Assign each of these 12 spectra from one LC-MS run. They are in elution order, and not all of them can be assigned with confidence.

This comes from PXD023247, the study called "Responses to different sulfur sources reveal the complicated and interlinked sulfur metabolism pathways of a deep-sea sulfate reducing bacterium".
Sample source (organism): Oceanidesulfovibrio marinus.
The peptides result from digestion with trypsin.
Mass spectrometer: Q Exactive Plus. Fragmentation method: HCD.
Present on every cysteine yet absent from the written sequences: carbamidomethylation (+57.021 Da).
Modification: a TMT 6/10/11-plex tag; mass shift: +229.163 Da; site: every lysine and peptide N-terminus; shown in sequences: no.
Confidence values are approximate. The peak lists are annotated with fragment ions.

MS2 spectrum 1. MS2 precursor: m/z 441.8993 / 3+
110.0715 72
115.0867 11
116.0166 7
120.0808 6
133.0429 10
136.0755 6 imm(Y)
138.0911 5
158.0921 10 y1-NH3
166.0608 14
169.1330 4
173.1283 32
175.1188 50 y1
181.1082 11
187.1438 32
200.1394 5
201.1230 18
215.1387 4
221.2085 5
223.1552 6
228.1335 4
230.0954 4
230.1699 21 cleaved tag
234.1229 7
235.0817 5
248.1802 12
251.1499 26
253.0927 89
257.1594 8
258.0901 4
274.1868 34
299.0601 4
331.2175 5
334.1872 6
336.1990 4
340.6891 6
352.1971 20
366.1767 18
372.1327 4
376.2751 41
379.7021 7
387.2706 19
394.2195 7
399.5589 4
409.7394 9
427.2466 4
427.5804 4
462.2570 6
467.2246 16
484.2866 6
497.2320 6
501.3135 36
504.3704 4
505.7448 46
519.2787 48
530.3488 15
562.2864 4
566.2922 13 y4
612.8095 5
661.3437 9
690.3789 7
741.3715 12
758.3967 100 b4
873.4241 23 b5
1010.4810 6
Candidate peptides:
- YYTTDYLR - 40%

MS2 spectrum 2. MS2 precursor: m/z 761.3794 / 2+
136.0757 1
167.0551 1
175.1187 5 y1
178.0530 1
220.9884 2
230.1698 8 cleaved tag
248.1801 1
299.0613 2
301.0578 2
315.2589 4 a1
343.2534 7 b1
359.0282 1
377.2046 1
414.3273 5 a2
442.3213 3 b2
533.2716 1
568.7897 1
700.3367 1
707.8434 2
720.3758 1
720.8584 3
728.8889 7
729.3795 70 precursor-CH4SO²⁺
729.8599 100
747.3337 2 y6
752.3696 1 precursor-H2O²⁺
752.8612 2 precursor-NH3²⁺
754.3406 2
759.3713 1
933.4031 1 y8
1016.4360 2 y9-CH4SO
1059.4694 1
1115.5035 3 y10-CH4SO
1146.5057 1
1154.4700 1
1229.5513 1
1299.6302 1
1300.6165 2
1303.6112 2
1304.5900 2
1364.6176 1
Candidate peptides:
- IVM(ox)GECGHAFR - 90%
Calculated mass: 1520.7431 Da
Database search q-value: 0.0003
Protein match: (Fe-S)-binding protein (DQK91_09065, A0A6P1ZGE9)

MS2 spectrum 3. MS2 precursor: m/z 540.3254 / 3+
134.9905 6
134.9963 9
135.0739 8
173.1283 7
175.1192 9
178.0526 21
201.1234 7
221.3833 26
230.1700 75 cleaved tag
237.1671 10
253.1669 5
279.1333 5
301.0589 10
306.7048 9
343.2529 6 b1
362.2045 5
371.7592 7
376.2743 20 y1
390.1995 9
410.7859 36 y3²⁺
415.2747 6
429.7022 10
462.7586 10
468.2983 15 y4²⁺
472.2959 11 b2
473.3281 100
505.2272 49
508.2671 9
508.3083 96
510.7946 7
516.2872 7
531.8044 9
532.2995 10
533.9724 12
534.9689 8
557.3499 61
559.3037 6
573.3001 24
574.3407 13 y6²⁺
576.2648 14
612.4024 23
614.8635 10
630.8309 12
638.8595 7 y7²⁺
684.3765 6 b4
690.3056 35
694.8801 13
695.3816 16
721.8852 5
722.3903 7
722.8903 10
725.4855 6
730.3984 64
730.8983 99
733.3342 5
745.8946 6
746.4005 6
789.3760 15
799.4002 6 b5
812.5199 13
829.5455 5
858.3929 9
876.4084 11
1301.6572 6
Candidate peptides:
- IEPDDSKK - 90%
Calculated mass: 1617.9546 Da
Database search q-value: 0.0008
Probably co-isolated: CDANVSIRPK [z=3] - 473.3281 = y2 | 505.2272 = b2 | 576.2648 = b3 | 690.3056 = b4 | 789.3760 = b5 | 829.5455 = y5 | 876.4084 = b6

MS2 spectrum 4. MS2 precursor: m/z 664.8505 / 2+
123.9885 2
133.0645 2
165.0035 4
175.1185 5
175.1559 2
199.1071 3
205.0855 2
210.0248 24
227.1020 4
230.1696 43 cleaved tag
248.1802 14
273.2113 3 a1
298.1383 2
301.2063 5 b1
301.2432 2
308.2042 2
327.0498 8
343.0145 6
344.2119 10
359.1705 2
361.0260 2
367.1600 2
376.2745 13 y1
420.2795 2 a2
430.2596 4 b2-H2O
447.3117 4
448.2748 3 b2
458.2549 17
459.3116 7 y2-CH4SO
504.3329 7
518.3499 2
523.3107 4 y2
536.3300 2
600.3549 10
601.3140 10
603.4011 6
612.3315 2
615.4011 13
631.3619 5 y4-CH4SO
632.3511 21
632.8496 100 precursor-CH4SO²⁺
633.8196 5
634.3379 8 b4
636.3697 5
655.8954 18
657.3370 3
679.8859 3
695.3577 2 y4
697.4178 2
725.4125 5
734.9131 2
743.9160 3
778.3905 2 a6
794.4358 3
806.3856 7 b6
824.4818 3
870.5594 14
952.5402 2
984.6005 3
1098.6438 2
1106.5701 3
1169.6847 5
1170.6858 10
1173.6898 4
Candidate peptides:
- AFADGDM(ox)K - 90%
Calculated mass: 1327.6848 Da
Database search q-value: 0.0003
Protein match: Nickel-dependent lactate racemase (larA, A0A6P1ZLZ9)

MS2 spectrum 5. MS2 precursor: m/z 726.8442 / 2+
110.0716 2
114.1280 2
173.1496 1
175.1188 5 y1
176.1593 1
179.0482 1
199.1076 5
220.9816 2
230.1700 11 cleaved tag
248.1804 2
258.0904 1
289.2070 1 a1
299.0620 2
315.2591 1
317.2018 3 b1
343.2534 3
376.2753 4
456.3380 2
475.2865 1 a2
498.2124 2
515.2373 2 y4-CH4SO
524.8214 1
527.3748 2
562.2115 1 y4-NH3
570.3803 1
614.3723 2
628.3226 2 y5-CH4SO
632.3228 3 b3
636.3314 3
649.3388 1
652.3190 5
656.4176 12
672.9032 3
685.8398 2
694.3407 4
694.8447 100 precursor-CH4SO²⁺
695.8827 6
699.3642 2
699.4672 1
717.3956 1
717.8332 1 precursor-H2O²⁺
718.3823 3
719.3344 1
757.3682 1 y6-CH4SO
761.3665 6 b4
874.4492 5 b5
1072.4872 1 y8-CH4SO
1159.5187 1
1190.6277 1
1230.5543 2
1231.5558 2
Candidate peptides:
- SWEELPCM(ox)R - 90%
Calculated mass: 1451.6740 Da
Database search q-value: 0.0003
Protein match: DUF2156 domain-containing protein (DQK91_00565, A0A6P1ZKI3)

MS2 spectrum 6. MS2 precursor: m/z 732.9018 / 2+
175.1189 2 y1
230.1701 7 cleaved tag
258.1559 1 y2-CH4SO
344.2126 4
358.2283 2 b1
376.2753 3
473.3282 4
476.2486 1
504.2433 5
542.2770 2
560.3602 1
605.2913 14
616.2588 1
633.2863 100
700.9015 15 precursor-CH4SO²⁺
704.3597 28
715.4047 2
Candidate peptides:
- QVLTLETEM(ox)R - 60%
- GGCTLSAVSINR via the M+1 peak - 10%
More than one sequence is compatible with the scan.

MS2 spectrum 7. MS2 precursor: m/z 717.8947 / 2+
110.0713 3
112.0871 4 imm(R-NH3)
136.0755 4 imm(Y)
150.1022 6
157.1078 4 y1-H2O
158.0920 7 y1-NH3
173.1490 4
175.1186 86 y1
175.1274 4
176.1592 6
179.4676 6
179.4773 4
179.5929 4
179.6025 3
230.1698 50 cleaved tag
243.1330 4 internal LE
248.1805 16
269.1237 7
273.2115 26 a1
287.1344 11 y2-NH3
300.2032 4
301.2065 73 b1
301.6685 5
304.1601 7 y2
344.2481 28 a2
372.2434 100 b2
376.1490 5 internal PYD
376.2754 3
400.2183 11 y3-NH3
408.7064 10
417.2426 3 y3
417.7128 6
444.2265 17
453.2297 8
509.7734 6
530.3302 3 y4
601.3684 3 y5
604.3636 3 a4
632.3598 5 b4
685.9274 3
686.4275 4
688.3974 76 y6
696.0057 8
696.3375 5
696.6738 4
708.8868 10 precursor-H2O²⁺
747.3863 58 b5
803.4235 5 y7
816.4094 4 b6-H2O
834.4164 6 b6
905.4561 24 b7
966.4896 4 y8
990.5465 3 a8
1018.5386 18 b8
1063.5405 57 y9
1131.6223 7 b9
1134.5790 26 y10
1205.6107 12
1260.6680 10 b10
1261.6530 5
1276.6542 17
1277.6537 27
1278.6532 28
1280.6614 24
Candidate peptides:
- AAPYDSALLER - 99%
Calculated mass: 1433.7717 Da
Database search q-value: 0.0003

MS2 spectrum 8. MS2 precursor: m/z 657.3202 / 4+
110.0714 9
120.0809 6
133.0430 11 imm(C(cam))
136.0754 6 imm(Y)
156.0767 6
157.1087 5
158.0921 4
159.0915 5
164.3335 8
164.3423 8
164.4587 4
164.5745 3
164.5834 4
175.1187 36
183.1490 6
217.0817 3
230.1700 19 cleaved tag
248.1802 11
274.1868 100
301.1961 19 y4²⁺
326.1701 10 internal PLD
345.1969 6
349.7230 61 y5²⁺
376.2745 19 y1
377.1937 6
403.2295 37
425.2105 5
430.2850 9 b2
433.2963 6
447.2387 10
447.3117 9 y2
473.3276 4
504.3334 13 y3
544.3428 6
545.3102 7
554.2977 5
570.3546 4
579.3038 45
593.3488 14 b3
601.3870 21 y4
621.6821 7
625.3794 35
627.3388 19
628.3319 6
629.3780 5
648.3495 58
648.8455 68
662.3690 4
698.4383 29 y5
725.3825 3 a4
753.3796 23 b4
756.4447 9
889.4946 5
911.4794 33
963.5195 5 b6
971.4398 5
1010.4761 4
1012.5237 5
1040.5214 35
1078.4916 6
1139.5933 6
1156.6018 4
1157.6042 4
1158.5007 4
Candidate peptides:
- SIYCPLDTDGSGTDGCPPGAK - 90%
Calculated mass: 2625.2456 Da
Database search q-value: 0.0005

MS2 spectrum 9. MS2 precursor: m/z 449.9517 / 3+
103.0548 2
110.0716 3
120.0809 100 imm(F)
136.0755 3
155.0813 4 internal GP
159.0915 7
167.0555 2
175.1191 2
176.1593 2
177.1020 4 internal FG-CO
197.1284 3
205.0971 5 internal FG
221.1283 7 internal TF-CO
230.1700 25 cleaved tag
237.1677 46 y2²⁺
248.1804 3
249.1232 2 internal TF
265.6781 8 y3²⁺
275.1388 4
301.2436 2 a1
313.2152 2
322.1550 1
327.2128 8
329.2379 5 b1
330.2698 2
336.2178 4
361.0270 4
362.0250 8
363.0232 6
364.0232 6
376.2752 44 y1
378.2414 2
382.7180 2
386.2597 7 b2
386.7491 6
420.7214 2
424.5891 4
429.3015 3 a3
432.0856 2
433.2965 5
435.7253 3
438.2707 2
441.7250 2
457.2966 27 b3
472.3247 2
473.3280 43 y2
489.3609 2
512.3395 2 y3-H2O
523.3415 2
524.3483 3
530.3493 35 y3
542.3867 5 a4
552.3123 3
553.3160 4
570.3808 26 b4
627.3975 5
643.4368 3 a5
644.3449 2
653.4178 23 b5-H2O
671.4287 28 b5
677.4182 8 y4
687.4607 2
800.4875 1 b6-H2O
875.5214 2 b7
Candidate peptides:
- VGALTFGPK - 99%
Calculated mass: 1346.8328 Da
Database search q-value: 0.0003

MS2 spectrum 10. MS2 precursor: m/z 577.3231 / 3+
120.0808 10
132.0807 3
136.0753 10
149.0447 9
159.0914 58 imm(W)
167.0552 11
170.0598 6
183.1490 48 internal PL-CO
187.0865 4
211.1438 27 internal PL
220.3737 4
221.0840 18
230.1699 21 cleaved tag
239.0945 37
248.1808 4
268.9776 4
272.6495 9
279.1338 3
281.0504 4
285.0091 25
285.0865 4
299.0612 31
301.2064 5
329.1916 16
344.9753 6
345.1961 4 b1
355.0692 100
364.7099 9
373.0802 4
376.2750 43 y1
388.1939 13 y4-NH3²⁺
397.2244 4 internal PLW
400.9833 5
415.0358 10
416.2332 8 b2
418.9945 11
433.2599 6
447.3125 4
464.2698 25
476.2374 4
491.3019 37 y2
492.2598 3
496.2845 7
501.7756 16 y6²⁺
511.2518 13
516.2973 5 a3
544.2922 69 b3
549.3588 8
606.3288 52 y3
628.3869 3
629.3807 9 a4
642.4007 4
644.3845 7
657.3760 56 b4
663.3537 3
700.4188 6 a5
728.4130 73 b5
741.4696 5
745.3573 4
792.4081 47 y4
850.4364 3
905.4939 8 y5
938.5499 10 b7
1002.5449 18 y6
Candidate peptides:
- DAQLAPLWDDK - 99%
Calculated mass: 1728.9452 Da
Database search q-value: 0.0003

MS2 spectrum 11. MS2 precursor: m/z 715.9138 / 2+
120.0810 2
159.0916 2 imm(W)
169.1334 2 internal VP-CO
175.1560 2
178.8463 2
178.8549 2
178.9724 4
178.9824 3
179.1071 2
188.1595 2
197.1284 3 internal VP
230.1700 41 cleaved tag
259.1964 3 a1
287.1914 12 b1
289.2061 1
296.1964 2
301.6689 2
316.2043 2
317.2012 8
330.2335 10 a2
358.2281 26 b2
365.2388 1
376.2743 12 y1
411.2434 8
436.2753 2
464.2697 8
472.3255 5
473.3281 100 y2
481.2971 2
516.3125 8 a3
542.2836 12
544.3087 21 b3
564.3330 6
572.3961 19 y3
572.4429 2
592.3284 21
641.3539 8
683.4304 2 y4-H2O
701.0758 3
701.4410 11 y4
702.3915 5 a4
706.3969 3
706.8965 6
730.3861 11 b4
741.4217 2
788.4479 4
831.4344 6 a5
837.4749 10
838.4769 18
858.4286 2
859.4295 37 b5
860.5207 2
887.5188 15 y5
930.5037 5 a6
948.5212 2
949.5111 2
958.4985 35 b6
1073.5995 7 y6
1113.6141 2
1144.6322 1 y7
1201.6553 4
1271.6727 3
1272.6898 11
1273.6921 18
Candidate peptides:
- GAWWEVPK - 99%
Calculated mass: 1429.8124 Da
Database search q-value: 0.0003

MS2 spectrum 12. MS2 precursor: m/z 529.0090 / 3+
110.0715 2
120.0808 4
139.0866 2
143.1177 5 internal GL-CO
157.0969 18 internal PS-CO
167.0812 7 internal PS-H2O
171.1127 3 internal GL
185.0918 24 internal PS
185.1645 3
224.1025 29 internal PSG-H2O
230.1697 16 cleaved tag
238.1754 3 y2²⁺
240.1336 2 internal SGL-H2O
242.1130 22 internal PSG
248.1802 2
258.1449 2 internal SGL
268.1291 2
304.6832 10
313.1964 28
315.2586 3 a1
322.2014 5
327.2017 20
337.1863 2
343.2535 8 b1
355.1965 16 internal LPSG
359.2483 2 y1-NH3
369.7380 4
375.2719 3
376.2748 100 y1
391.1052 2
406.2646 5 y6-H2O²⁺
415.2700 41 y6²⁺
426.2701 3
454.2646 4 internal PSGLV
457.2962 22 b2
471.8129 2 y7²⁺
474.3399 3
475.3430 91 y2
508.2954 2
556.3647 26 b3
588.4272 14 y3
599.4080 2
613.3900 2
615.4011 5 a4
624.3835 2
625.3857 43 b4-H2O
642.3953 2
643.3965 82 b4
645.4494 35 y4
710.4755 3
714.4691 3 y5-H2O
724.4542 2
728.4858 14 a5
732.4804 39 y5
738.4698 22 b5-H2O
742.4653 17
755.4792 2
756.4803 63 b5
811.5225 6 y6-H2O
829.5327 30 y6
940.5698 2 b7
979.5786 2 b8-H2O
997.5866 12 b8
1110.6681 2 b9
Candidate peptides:
- LNVSLPSGLVK - 99%
Calculated mass: 1584.0016 Da
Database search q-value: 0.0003
Protein match: Ribbon-helix-helix protein, CopG family (E8L03_20700, A0ABX6NKP5)